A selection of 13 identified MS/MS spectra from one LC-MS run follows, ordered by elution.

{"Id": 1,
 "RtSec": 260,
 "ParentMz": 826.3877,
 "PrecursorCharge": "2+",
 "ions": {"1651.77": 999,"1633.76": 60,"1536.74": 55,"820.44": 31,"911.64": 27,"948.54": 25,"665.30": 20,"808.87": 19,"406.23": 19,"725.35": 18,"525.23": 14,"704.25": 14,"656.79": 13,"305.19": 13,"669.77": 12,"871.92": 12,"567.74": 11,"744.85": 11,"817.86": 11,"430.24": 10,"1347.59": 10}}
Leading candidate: DSQEDEKTEALTSAK
Match confidence: fairly high
Formula: C66H110N18O31
Order taken from the database: Q3-E6, T8-L11, S13-K15
Explained peaks: 406.23 [y4], 820.44 [y8], 948.54 [y9], 725.35 [y13++], 1536.74 [y14], 704.25 [b6], 1347.59 [b12], 665.30 [b12-H2O++], 817.86 [p-NH3++], 1651.77 [p]

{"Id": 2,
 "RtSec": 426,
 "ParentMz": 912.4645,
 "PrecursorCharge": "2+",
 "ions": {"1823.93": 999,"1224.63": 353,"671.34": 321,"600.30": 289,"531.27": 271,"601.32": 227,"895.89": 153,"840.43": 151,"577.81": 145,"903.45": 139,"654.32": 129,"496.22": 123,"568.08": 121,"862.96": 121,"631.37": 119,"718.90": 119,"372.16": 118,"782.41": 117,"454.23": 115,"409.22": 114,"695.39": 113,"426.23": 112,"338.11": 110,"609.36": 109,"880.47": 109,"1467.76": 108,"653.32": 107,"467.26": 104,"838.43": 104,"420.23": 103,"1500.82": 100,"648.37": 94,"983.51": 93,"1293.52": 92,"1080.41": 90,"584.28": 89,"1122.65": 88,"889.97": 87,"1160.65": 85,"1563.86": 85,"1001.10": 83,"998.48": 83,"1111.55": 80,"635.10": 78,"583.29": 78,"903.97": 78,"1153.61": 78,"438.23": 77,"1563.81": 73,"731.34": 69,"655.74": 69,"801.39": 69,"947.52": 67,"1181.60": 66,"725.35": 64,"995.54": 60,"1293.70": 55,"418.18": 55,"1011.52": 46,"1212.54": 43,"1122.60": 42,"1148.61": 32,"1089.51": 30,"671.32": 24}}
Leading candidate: LQAAM[+15.9949]PSKAPAAAPIENQ
Match confidence: fairly high
Formula: C78H130N22O26S
Order taken from the database: L1-M5, P6-P10, P14-E16, N17-Q18
Explained peaks: 600.30 [y5], 671.34 [y6], 1293.70 [y13], 531.27 [b5], 1011.52 [b10], 1153.61 [b12], 1224.63 [b13], 1563.81 [b16], 782.41 [b16++], 653.32 [y6-H2O], 654.32 [y6-NH3], 725.35 [y7-NH3], 467.26 [b5-CH4SO], 880.47 [p-CH4SO++], 903.45 [p-H2O++], 903.97 [p-NH3++], 1823.93 [p], 454.23 [int PIEN]

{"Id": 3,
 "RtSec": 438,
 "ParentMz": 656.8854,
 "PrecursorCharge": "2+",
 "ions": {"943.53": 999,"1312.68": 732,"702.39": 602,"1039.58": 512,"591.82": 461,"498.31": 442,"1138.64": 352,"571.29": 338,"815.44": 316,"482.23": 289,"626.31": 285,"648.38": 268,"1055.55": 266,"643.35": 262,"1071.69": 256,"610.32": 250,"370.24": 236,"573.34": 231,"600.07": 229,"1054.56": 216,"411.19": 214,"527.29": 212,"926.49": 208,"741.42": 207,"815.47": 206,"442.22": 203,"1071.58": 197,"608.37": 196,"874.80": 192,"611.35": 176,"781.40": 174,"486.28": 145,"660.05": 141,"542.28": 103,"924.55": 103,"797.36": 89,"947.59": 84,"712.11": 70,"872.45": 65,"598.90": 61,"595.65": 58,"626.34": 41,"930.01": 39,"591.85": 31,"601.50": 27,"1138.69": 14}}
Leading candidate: LKQQIEAIDVR
Match confidence: high
Formula: C57H101N17O18
Order taken from the database: L1-K2, A7-I8
Explained peaks: 573.34 [y5], 702.39 [y6], 815.47 [y7], 943.53 [y8], 1071.58 [y9], 370.24 [b3], 924.55 [b8], 1039.58 [b9], 1138.64 [b10], 926.49 [y8-NH3], 1054.56 [y9-NH3], 527.29 [y9-H2O++], 591.82 [y10-NH3++], 648.38 [p-NH3++]

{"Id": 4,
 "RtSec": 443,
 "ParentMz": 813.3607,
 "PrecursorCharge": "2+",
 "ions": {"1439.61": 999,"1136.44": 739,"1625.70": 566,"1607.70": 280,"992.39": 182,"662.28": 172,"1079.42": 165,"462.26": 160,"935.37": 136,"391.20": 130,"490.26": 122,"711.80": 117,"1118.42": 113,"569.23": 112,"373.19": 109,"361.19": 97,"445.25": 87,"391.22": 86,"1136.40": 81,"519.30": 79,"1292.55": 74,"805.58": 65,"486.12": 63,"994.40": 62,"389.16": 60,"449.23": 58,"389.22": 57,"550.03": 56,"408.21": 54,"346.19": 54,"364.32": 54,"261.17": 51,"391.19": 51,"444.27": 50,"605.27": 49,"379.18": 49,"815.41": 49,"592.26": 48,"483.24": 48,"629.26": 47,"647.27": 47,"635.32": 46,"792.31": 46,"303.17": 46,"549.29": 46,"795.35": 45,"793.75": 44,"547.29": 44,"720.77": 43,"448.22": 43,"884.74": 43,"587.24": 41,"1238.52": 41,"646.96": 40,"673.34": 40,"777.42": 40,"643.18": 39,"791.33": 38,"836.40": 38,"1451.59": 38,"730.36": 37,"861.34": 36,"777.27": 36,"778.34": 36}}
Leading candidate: SVFGVGSGGSEGEDGER
Match confidence: high
Formula: C65H100N20O29
Order taken from the database: S1-V2, G9-S10, G12-D14, G15-E16
Explained peaks: 361.19 [y3], 662.28 [y6], 791.33 [y7], 935.37 [y9], 992.39 [y10], 1079.42 [y11], 1136.44 [y12], 1292.55 [y14], 1439.61 [y15], 391.19 [b4], 490.26 [b5], 547.29 [b6], 1451.59 [b16], 587.24 [y5-H2O], 1118.42 [y12-H2O], 711.80 [y15-NH3++], 373.19 [b4-H2O], 673.34 [b8-H2O], 730.36 [b9-H2O], 1625.70 [p]

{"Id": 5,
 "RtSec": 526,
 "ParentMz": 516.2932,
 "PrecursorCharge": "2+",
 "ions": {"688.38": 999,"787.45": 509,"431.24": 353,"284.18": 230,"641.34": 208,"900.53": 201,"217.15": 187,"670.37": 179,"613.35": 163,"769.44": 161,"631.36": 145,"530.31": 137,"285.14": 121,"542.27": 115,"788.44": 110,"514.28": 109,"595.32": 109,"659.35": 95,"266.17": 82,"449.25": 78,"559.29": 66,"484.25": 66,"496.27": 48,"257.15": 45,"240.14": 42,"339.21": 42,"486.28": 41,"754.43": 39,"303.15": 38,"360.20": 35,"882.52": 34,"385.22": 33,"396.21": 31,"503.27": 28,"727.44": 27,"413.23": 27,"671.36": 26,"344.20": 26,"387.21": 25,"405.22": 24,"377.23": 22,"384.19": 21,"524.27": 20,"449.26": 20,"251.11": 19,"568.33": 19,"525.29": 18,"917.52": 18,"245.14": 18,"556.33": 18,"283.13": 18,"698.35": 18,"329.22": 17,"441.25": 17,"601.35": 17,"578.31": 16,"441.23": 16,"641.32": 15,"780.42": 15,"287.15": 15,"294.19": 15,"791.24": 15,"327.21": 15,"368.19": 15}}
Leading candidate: MLVGTVFHK
Match confidence: high
Formula: C48H78N12O11S
Order taken from the database: H8-K9
Explained peaks: 284.18 [y2], 431.24 [y3], 530.31 [y4], 631.36 [y5], 688.38 [y6], 787.45 [y7], 900.53 [y8], 344.20 [b3], 601.35 [b6], 413.23 [y3-H2O], 257.15 [y4-NH3++], 613.35 [y5-H2O], 670.37 [y6-H2O], 671.36 [y6-NH3], 769.44 [y7-H2O], 385.22 [y7-H2O++], 882.52 [y8-H2O], 484.25 [b5-H2O], 405.22 [int GTVF]

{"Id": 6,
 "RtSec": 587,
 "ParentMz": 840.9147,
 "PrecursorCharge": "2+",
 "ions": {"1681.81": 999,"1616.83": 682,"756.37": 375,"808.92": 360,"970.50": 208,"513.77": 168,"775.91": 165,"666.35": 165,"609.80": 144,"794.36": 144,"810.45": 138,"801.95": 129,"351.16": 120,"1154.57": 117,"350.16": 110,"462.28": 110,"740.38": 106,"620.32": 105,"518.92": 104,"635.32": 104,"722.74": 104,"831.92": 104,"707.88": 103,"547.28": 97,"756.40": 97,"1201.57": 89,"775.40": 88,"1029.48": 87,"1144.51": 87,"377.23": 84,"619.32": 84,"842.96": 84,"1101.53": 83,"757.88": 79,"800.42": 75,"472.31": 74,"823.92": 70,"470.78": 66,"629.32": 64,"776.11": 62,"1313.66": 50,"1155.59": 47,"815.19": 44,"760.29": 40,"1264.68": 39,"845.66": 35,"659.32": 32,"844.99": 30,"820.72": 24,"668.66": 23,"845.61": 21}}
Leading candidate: MAFLTM[+15.9949]TLHQGGTTR
Match confidence: fairly high
Formula: C71H117N21O22S2
Order taken from the database: A2-F3, T5-M6, T7-L8, Q10-R15
Explained peaks: 619.32 [y6], 756.37 [y7], 970.50 [y9], 609.80 [y11++], 666.35 [y12++], 775.40 [y14++], 1201.57 [y11-NH3], 1313.66 [y12-H2O], 794.36 [b7-H2O], 808.92 [p-CH4SO++], 831.92 [p-H2O++]

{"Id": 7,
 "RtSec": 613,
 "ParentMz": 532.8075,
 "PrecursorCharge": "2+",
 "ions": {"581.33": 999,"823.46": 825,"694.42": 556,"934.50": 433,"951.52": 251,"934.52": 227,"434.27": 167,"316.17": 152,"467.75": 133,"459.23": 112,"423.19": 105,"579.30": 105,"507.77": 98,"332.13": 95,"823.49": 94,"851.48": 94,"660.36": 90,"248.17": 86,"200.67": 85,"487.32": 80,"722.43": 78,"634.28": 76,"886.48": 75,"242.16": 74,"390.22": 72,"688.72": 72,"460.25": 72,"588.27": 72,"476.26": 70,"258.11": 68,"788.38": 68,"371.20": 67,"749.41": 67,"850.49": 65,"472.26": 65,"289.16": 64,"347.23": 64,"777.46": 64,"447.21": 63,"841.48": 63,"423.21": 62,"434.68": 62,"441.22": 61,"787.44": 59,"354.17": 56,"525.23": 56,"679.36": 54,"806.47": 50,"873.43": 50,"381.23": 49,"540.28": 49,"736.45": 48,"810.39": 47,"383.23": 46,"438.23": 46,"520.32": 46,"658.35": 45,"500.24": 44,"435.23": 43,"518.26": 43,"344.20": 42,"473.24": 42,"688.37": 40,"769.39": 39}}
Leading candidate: LQEIFSVTK
Match confidence: high
Formula: C49H81N11O15
Order taken from the database: V7-K9
Explained peaks: 347.23 [y3], 434.27 [y4], 581.33 [y5], 694.42 [y6], 823.46 [y7], 951.52 [y8], 476.26 [y8++], 371.20 [b3], 934.50 [y8-NH3], 467.75 [y8-NH3++], 518.26 [int QEIF]

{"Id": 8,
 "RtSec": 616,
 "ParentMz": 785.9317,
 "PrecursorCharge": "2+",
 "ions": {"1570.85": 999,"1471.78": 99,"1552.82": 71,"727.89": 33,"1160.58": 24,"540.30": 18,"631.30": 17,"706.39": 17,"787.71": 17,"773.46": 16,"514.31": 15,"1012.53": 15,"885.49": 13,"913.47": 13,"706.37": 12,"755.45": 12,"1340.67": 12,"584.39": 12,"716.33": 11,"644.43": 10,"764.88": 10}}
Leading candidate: VPLTEEEELLSRR
Match confidence: fairly high
Formula: C67H115N19O24
Order taken from the database: P2-T4, L9-R13
Explained peaks: 644.43 [y5], 773.46 [y6], 1160.58 [y9], 1471.78 [y12], 540.30 [b5], 514.31 [y4-NH3], 755.45 [y6-H2O], 727.89 [y12-NH3++], 1570.85 [p]

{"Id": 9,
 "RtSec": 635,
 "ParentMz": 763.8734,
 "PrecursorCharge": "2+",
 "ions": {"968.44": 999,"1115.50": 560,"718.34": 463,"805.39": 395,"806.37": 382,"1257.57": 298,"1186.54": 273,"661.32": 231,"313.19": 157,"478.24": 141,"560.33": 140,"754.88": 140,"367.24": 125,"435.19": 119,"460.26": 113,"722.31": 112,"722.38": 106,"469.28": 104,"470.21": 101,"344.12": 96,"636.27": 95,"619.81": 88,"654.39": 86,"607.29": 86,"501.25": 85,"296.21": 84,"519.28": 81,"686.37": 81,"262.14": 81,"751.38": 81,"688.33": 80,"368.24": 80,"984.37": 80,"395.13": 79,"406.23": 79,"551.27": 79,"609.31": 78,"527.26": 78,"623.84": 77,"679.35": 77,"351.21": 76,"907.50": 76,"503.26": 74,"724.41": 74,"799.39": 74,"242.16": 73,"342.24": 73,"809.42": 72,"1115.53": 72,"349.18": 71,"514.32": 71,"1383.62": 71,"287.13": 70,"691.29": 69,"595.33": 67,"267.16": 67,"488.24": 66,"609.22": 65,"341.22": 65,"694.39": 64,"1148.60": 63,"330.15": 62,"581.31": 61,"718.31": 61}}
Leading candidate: GIVAAFYSGPSQSDK
Match confidence: fairly high
Formula: C68H103N17O23
Order taken from the database: G1-V3, P10-S13, D14-K15
Explained peaks: 262.14 [y2], 661.32 [y6], 718.34 [y7], 805.39 [y8], 968.44 [y9], 1115.50 [y10], 1186.54 [y11], 1257.57 [y12], 341.22 [b4], 722.38 [b7], 809.42 [b8], 754.88 [p-H2O++]

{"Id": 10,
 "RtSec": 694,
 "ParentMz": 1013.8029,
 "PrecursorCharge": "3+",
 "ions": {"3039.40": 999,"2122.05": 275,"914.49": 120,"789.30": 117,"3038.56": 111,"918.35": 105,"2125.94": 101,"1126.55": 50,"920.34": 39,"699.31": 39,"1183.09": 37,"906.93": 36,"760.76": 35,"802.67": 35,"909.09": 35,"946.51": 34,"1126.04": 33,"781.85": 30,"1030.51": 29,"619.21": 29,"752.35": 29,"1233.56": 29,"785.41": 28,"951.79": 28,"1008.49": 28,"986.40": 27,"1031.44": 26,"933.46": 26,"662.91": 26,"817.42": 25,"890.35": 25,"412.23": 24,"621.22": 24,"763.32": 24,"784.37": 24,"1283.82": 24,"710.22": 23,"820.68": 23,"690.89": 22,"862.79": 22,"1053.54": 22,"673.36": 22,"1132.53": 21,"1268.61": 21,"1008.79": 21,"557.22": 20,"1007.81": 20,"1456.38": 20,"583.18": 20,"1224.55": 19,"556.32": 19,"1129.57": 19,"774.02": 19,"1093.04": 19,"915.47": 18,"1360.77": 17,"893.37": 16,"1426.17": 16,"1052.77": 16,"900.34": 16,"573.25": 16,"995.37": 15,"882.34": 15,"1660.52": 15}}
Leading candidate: GMADEDGLEPTIDKPPEDSQPLEM[+15.9949]VGPR
Match confidence: fairly high
Formula: C127H203N33O49S2
Order taken from the database: G1-M2, A3-E5, G7-L8, P10-K14, P15-D18, S19-Q20, L22-R28
Explained peaks: 817.42 [y7], 914.49 [y8], 1129.57 [y10], 784.37 [y14++], 2122.05 [y19], 1126.04 [y20++], 1268.61 [y23++], 1426.17 [y26++], 619.21 [b6], 789.30 [b8], 918.35 [b9], 2125.94 [b20], 900.34 [b9-H2O], 1224.55 [b23-NH3++], 1007.81 [p-H2O+++], 3039.40 [p], 557.22 [int PEDSQ], 1126.55 [y20++ isotope]

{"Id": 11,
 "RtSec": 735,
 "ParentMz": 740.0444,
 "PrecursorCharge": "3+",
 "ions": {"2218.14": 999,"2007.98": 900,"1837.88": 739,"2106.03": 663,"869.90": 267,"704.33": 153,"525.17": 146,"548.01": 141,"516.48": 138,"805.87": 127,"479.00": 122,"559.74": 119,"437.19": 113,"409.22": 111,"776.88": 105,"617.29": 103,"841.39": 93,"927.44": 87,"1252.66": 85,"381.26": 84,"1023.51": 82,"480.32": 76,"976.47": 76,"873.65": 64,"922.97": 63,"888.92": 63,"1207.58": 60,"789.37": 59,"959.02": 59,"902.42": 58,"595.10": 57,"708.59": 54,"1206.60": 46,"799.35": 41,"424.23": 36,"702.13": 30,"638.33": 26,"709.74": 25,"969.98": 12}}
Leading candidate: LPGIVADSRDDLYVSDAFHK
Match confidence: fairly high
Formula: C99H152N26O32
Order taken from the database: L1-P2, G3-I4, A6-D7, S8-L12, Y13-K20
Explained peaks: 776.88 [y13++], 869.90 [y15++], 1837.88 [y16], 2007.98 [y18], 381.26 [b4], 480.32 [b5], 1252.66 [b12]

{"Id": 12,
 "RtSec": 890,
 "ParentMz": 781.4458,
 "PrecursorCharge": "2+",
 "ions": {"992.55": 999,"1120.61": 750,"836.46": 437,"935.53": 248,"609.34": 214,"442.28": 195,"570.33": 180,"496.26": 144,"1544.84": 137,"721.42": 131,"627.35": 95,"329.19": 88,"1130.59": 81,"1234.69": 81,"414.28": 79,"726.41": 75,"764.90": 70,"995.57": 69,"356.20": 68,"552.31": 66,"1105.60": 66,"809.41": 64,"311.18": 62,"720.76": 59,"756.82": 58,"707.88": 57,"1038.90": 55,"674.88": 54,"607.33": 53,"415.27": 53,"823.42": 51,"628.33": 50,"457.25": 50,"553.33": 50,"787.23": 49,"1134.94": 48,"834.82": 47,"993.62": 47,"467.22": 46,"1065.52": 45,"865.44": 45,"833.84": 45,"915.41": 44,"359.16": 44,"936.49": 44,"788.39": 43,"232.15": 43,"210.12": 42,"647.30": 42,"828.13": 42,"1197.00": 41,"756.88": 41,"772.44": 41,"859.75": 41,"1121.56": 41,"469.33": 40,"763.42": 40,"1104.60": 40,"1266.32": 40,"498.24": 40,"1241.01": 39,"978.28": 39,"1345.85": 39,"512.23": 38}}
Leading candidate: LTNIQGVNLLFSSR
Match confidence: high
Formula: C69H116N20O21
Order taken from the database: L1-N3, N8-L9, F11-R14
Explained peaks: 496.26 [y4], 609.34 [y5], 836.46 [y7], 935.53 [y8], 992.55 [y9], 1120.61 [y10], 329.19 [b3], 570.33 [b5], 627.35 [b6], 726.41 [b7], 552.31 [b5-H2O], 823.42 [b8-NH3], 772.44 [p-H2O++]

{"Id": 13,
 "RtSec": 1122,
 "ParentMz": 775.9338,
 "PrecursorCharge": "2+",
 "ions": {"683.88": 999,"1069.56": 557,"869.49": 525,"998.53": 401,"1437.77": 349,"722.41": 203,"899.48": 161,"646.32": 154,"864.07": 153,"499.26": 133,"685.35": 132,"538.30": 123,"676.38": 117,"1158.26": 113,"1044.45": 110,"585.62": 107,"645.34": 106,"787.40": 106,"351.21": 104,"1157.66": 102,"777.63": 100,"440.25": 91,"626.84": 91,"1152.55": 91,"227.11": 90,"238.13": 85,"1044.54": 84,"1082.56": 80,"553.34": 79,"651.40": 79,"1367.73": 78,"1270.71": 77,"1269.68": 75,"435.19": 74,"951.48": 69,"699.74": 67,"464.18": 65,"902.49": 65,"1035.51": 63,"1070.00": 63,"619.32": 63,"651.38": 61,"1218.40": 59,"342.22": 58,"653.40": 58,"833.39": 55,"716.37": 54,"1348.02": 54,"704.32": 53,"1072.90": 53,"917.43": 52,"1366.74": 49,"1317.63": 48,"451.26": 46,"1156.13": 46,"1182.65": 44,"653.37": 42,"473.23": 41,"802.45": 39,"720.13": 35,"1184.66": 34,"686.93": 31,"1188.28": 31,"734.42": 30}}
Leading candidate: IAPSLAEFALSLYR
Match confidence: high
Formula: C73H115N17O20
Order taken from the database: L12-R14
Explained peaks: 451.26 [y3], 538.30 [y4], 651.38 [y5], 722.41 [y6], 869.49 [y7], 998.53 [y8], 1069.56 [y9], 1182.65 [y10], 1269.68 [y11], 1366.74 [y12], 683.88 [y12++], 1437.77 [y13], 553.34 [b6], 626.84 [y11-NH3++], 351.21 [b4-H2O], 1367.73 [y12 isotope]

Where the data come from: The digestion used trypsin.